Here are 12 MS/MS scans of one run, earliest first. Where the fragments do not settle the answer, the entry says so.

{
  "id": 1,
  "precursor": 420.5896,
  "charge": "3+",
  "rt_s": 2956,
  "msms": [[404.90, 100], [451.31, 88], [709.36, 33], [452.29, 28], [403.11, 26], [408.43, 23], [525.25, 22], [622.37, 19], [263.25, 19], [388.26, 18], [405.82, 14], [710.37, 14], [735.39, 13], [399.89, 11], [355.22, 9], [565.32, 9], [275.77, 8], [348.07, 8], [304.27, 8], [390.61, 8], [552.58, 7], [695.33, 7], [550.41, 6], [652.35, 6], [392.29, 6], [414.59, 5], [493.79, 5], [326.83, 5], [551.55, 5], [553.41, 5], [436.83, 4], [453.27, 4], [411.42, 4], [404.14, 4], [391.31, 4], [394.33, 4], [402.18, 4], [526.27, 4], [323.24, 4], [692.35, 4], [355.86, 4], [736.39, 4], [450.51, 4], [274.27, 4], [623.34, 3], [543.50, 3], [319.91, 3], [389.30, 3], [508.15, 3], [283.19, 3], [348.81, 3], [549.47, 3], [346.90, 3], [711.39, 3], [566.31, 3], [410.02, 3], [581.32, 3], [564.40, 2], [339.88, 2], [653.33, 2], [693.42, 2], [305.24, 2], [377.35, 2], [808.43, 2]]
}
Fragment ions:
- 263.25: y4²⁺
- 388.26: y3
- 389.30: y3 isotope
- 404.90: y7²⁺
- 493.79: b6²⁺
- 525.25: y4
- 526.27: y4 isotope
- 565.32: b2
- 566.31: b2 isotope
- 622.37: b3
- 623.34: b3 isotope
- 695.33: y6
- 735.39: b4
- 736.39: b4 isotope
- 808.43: y7
First choice: [TMTpro]-FLGLHNVR, 0.99

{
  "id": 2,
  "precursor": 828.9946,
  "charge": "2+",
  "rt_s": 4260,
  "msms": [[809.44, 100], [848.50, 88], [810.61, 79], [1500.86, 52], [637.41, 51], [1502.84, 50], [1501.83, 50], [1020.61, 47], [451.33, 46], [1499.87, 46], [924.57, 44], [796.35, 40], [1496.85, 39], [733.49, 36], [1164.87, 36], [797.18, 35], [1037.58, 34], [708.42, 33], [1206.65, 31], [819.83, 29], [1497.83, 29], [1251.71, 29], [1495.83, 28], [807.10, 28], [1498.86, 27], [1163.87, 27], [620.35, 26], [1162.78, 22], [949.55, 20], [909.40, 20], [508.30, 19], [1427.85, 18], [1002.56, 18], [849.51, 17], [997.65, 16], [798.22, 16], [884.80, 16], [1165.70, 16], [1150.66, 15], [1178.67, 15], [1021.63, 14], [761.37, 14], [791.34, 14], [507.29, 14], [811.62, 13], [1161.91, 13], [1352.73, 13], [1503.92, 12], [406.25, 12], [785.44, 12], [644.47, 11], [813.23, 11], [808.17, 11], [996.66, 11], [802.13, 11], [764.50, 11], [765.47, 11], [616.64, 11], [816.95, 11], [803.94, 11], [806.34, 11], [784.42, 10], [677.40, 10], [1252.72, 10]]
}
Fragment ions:
- 406.25: b1
- 451.33: y1
- 507.29: b2
- 620.35: b3
- 637.41: y2
- 708.42: y3
- 733.49: b4
- 809.44: y4
- 848.50: b5
- 849.51: b5 isotope
- 924.57: y5
- 949.55: b6
- 1002.56: b7-H2O
- 1020.61: b7
- 1021.63: b7 isotope
- 1037.58: y6
- 1150.66: y7
- 1178.67: a8
- 1206.65: b8
- 1251.71: y8
- 1252.72: y8 isotope
First choice: [TMTpro]-TTLLDTAWK[TMTpro], 0.99

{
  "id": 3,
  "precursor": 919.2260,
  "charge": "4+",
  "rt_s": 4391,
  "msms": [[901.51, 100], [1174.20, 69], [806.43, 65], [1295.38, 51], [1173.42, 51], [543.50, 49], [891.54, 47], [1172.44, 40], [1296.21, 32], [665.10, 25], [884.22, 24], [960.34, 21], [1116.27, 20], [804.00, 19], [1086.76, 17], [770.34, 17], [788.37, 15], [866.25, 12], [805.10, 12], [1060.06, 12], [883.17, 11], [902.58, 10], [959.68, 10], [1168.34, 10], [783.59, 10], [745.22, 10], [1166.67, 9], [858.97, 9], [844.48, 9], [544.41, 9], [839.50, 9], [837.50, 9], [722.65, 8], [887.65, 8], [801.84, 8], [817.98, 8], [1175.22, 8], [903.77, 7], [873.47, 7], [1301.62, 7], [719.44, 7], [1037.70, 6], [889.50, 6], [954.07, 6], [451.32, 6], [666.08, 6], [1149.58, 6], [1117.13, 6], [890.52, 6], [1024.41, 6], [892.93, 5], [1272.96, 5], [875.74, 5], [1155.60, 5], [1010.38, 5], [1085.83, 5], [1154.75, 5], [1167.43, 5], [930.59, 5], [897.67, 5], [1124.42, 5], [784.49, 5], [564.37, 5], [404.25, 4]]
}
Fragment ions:
- 543.50: y8²⁺
- 665.10: y11²⁺
- 722.65: y12²⁺
- 844.48: y14²⁺
- 901.51: y15²⁺
- 1060.06: b24³⁺
- 1085.83: y8
- 1116.27: b17²⁺
- 1149.58: y19²⁺
- 1173.42: b18²⁺
- 1295.38: b21²⁺
First choice: [TMTpro]-LWC[Carbamidomethyl]AAGVNLSGWRPNEDDAGN[Deamidated]GVK[TMTpro]PAPGR, 0.30

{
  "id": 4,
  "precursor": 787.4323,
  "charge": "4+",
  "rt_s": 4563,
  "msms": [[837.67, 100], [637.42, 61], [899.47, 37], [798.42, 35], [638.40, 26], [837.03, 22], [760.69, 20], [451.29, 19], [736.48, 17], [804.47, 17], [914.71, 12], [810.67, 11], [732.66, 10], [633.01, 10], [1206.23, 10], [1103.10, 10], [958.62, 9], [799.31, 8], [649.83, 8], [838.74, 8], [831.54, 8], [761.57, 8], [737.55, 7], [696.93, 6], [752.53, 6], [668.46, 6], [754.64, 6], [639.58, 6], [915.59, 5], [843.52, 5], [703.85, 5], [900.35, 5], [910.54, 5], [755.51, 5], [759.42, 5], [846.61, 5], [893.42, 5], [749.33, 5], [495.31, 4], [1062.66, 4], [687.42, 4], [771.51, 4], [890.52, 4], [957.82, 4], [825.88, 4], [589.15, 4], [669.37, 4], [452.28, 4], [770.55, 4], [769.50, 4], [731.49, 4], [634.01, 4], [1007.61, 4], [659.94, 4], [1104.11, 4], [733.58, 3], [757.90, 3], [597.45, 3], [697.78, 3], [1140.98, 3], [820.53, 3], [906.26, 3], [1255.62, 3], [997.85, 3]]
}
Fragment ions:
- 451.29: y1
- 452.28: y1 isotope
- 633.01: b9²⁺
- 637.42: y2
- 638.40: y2 isotope
- 732.66: b12²⁺
- 736.48: y3
- 737.55: y3 isotope
- 804.47: y12-H2O²⁺
- 810.67: b14²⁺
- 831.54: y4-H2O
- 837.03: b15-H2O²⁺
- 890.52: b6-H2O
- 914.71: b16²⁺
- 1007.61: b7
First choice: [TMTpro]-AGQM[Oxidation]VTVWAAGAGVAHSPPSTLVWK[TMTpro] as its M+1 isotope, 0.55

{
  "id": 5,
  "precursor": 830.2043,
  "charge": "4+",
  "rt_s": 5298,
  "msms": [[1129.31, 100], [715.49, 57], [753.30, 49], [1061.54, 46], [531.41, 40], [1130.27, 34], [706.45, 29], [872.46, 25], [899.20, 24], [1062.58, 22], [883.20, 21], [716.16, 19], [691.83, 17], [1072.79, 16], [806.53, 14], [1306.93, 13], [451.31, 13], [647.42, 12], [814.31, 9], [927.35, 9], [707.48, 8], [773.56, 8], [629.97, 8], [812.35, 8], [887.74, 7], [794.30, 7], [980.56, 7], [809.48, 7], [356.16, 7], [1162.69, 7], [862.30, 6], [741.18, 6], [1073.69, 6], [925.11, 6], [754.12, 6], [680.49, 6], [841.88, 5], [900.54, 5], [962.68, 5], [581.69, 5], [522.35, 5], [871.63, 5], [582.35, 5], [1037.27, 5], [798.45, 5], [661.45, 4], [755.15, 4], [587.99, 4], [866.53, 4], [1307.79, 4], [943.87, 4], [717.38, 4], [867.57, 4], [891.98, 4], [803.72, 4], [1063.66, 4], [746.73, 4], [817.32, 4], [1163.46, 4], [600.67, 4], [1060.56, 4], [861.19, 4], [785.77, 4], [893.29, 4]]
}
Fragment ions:
- 451.31: y1
- 522.35: y2
- 531.41: y7²⁺
- 706.45: y4
- 707.48: y4 isotope
- 716.16: y11²⁺
- 806.53: b9²⁺
- 872.46: b10²⁺
- 900.54: b11²⁺
- 1037.27: b14²⁺
- 1061.54: y7
- 1062.58: y7 isotope
- 1072.79: b15²⁺
- 1129.31: b16²⁺
- 1306.93: b19²⁺
First choice: [TMTpro]-IK[TMTpro]N[Deamidated]GMTLLMMGSADALPEEPSAK[TMTpro], 0.85

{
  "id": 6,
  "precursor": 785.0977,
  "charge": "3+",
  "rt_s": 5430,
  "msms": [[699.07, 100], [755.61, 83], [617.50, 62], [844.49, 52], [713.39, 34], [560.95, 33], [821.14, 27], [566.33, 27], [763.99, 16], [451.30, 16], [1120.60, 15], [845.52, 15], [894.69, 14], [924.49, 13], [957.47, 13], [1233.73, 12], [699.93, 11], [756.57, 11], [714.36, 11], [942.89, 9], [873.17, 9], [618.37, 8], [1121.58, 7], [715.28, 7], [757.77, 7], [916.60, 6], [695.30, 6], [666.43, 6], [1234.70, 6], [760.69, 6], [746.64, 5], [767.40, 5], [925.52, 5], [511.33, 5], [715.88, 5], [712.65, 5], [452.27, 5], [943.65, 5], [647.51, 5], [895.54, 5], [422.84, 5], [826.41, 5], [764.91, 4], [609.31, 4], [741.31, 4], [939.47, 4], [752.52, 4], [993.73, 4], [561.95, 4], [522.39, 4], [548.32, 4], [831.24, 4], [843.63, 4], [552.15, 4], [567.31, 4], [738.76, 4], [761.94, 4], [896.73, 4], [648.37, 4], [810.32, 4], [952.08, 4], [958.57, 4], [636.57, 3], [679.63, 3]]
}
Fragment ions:
- 451.30: y1
- 452.27: y1 isotope
- 511.33: b7²⁺
- 548.32: y2-H2O
- 560.95: b8²⁺
- 566.33: y2
- 567.31: y2 isotope
- 617.50: y7²⁺ or b9²⁺
- 647.51: b4
- 699.07: b10²⁺
- 713.39: y3
- 714.36: y3 isotope
- 755.61: b11²⁺
- 821.14: b12²⁺
- 826.41: y4-H2O
- 844.49: y4
- 845.52: y4 isotope
- 894.69: b13²⁺
- 924.49: b6
- 925.52: b6 isotope
- 939.47: y5-H2O
- 942.89: b14-H2O²⁺
- 952.08: b14²⁺
- 957.47: y5
- 958.57: y5 isotope
- 1120.60: y6 or b8
- 1233.73: b9 or y7
First choice: [TMTpro]-SAAIYNPVIYIMM[Oxidation]N[Deamidated]K[TMTpro], 0.99

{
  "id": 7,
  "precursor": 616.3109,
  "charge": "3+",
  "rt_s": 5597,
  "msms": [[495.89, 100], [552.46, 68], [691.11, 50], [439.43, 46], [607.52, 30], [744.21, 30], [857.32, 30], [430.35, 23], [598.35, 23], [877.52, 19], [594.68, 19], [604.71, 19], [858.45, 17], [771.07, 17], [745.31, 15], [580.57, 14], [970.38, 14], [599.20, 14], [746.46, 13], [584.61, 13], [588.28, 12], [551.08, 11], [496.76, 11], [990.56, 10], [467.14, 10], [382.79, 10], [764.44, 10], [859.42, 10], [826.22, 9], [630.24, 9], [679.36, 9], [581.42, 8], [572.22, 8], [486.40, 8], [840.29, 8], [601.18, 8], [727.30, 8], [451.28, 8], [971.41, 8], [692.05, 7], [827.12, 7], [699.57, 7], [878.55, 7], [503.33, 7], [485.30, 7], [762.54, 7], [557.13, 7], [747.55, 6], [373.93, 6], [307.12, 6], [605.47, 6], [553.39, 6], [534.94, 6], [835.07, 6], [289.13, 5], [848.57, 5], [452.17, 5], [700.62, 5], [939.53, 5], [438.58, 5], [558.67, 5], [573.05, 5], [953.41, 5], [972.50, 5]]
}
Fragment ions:
- 289.13: y2-H2O
- 307.12: y2
- 439.43: b5²⁺
- 467.14: y3
- 495.89: b6²⁺
- 552.46: b7²⁺
- 630.24: y4
- 691.11: b9²⁺
- 727.30: y5-NH3
- 744.21: y5
- 745.31: y5 isotope
- 764.44: b4
- 771.07: b10²⁺
- 835.07: b11²⁺
- 840.29: y6-NH3
- 857.32: y6
- 858.45: y6 isotope
- 877.52: b5
- 878.55: b5 isotope
- 953.41: y7-NH3
- 970.38: y7
- 971.41: y7 isotope
- 990.56: b6
First choice: [TMTpro]-MINTLILNYC[Carbamidomethyl]QC[Carbamidomethyl], 0.99

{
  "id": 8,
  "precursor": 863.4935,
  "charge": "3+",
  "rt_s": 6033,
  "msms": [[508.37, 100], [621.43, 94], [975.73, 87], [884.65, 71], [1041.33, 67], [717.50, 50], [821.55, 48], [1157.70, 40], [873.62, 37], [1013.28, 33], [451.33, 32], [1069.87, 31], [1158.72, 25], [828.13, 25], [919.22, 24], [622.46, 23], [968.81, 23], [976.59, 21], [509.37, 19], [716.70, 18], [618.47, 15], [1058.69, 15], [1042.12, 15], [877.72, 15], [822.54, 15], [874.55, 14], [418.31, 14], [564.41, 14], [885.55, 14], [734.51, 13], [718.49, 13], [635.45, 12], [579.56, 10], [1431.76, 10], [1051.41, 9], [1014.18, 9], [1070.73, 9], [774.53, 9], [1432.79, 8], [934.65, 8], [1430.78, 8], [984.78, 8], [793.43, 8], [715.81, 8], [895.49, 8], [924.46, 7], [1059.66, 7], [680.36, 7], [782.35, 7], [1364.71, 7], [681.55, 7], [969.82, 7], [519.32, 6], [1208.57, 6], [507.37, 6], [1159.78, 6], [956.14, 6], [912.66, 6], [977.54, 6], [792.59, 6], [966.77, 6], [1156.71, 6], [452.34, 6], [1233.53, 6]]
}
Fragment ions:
- 418.31: b1
- 451.33: y1
- 452.34: y1 isotope
- 508.37: y2
- 509.37: y2 isotope
- 519.32: b2
- 618.47: b3
- 621.43: y3
- 622.46: y3 isotope
- 716.70: y11²⁺ or b12²⁺
- 717.50: b4
- 718.49: b4 isotope
- 734.51: y4
- 774.53: b5
- 792.59: b13²⁺
- 821.55: y5
- 822.54: y5 isotope
- 828.13: b14²⁺
- 873.62: b6
- 874.55: b6 isotope
- 884.65: b15²⁺
- 912.66: b7-H2O
- 919.22: b16-H2O²⁺
- 934.65: y6
- 975.73: b17-H2O²⁺
- 984.78: b17²⁺
- 1041.33: b18²⁺
- 1058.69: b8
- 1059.66: b8 isotope
- 1069.87: b19²⁺
- 1156.71: y8
- 1157.70: b9
- 1158.72: b9 isotope
- 1431.76: y11
First choice: [TMTpro]-ITVVGVGQVGM[Oxidation]AC[Trioxidation]AISILGK[TMTpro], 0.90

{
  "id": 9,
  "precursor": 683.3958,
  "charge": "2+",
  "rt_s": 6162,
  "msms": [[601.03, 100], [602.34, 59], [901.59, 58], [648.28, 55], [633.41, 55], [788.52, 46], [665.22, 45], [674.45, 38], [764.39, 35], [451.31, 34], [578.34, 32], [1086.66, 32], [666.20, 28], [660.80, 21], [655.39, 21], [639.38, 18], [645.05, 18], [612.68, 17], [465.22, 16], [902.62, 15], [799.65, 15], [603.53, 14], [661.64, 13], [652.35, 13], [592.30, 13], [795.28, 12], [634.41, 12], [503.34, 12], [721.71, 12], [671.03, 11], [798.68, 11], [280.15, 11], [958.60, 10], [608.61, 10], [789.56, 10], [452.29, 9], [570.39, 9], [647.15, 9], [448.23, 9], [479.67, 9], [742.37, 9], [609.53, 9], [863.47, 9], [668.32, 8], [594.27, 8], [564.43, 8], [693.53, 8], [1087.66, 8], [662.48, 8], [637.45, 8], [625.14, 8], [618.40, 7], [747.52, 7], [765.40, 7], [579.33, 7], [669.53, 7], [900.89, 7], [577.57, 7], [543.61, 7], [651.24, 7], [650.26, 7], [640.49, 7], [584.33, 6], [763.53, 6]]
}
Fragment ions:
- 280.15: y2
- 448.23: y4-NH3
- 465.22: y4
- 503.34: b2
- 578.34: y5
- 579.33: y5 isotope
- 584.33: b3-H2O
- 602.34: b3
- 603.53: b3 isotope
- 674.45: precursor-H2O²⁺
- 764.39: y6
- 765.40: y6 isotope
- 788.52: b4
- 789.56: b4 isotope
- 863.47: y7
- 901.59: b5
- 902.62: b5 isotope
- 958.60: b6
- 1086.66: b7
- 1087.66: b7 isotope
First choice: [TMTpro]-VVVWLGQNF, 0.99

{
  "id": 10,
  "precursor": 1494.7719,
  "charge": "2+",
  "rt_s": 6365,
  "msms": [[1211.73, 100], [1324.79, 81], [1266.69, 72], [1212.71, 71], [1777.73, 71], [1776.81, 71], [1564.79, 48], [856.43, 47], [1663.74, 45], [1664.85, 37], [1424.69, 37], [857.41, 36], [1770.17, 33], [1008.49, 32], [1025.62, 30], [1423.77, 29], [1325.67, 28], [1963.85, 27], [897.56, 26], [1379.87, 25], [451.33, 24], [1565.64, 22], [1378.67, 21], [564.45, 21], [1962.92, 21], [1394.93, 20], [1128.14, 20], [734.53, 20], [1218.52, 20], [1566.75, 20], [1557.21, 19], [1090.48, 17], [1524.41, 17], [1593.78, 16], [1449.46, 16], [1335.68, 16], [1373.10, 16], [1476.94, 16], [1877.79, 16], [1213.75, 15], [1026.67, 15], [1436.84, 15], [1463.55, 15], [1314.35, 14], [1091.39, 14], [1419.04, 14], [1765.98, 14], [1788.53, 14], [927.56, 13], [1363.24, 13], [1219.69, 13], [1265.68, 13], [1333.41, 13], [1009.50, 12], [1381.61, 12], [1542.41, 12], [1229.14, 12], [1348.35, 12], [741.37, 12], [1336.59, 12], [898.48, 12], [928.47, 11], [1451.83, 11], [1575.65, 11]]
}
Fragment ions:
- 451.33: y1
- 564.45: y2
- 734.53: y4
- 741.37: b3
- 856.43: b4
- 897.56: y5
- 898.48: y5 isotope
- 927.56: b5
- 1025.62: y6
- 1026.67: y6 isotope
- 1090.48: b6
- 1091.39: b6 isotope
- 1211.73: y7
- 1212.71: y7 isotope
- 1218.52: b7
- 1219.69: b7 isotope
- 1324.79: y8
- 1325.67: y8 isotope
- 1378.67: b8
- 1423.77: y9
- 1564.79: b10
- 1565.64: b10 isotope
- 1663.74: b11
- 1664.85: b11 isotope
- 1770.17: y12
- 1776.81: b12
- 1777.73: b12 isotope
- 1962.92: b13
- 1963.85: b13 isotope
First choice: [TMTpro]-YLC[Carbamidomethyl]DAYQC[Carbamidomethyl]ADVIWQYGLLK[TMTpro] as its M+1 isotope, 0.99

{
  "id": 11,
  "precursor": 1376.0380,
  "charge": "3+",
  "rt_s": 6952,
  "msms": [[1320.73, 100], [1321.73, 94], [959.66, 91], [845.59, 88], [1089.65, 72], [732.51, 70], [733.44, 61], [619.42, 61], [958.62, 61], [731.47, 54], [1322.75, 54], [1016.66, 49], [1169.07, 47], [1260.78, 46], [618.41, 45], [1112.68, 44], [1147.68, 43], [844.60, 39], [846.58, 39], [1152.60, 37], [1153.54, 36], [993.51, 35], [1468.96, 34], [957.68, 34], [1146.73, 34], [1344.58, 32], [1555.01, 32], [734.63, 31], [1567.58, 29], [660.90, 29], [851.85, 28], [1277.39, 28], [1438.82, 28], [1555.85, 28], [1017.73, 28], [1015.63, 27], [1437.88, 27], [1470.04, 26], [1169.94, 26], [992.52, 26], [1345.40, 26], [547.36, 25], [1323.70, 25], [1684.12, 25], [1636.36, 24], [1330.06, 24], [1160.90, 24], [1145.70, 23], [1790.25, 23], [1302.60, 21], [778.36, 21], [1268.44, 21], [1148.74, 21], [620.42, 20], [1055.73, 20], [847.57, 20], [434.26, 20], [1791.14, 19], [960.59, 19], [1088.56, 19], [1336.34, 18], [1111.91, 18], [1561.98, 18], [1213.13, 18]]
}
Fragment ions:
- 434.26: y1-NH3 or y5²⁺
- 547.36: y2-NH3
- 660.90: y10²⁺
- 992.52: b7
- 1055.73: y7
- 1112.68: b17²⁺
- 1152.60: y8
- 1169.07: b18²⁺
- 1277.39: b20-H2O²⁺
- 1302.60: y10-H2O
- 1320.73: y10
- 1321.73: y10 isotope
- 1330.06: b21²⁺
- 1344.58: y21²⁺
- 1438.82: b11
- 1555.01: y12
- 1555.85: y12 isotope
- 1567.58: y25²⁺
First choice: [TMTpro]-LSGTESISEN[Deamidated]DPFWNQLLSFSFPAPTSSSELK[TMTpro] as its M+1 isotope, 0.35; or [TMTpro]-LSGTESISENDPFWN[Deamidated]QLLSFSFPAPTSSSELK[TMTpro] as its M+1 isotope, 0.30; or [TMTpro]-LSGTESISENDPFWNQLLSFSFPAPTSSSELK[TMTpro] as its M+2 isotope, 0.20; or [TMTpro]-LSGTESISENDPFWNQ[Deamidated]LLSFSFPAPTSSSELK[TMTpro] as its M+1 isotope, 0.05
The 1 Da shift has two readings: isotope or deamidation.

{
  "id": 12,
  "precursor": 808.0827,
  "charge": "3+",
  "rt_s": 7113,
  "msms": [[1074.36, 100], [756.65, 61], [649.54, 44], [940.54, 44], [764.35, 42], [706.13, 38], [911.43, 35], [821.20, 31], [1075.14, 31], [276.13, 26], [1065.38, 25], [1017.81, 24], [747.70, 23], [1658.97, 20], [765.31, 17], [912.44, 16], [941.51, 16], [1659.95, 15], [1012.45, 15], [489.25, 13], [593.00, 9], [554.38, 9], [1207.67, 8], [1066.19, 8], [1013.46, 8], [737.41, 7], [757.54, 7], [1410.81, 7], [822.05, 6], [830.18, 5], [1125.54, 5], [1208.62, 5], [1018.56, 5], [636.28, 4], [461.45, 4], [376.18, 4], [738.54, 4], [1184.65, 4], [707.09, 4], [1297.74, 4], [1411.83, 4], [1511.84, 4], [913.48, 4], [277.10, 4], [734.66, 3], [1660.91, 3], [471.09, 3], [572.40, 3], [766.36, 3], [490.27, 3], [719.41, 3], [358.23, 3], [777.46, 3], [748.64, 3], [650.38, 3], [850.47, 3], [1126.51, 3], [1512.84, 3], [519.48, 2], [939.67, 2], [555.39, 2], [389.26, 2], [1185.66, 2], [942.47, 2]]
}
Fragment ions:
- 276.13: y2
- 389.26: y3
- 554.38: y9-H2O²⁺
- 593.00: b8²⁺
- 649.54: b9²⁺
- 706.13: b10²⁺
- 747.70: b11-H2O²⁺
- 756.65: b11²⁺
- 764.35: y6
- 765.31: y6 isotope
- 777.46: b5
- 821.20: b12-H2O²⁺
- 830.18: b12²⁺
- 911.43: y7
- 912.44: y7 isotope
- 940.54: b6
- 941.51: b6 isotope
- 1012.45: y8
- 1013.46: y8 isotope
- 1017.81: b15²⁺
- 1065.38: b16-H2O²⁺
- 1074.36: b16²⁺
- 1125.54: y9
- 1126.51: y9 isotope
- 1184.65: b8
- 1185.66: b8 isotope
- 1297.74: b9
- 1410.81: b10
- 1411.83: b10 isotope
- 1511.84: b11
- 1512.84: b11 isotope
- 1658.97: b12
- 1659.95: b12 isotope
First choice: [TMTpro]-LGSNTYPFLLTFPDYLPC[Carbamidomethyl], 0.99

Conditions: Biological source: Homo sapiens. Experimental condition: material: retina (macular punch inferior to fovea); mixed in multiplex: post-mortem interval 12 h and 18 h, 7 donors; fraction: high pH fraction 33% acetonitrile. Cleaved with trypsin. Measured on Orbitrap Eclipse (CID). Fragment masses are of low resolution, good to about 0.5 m/z.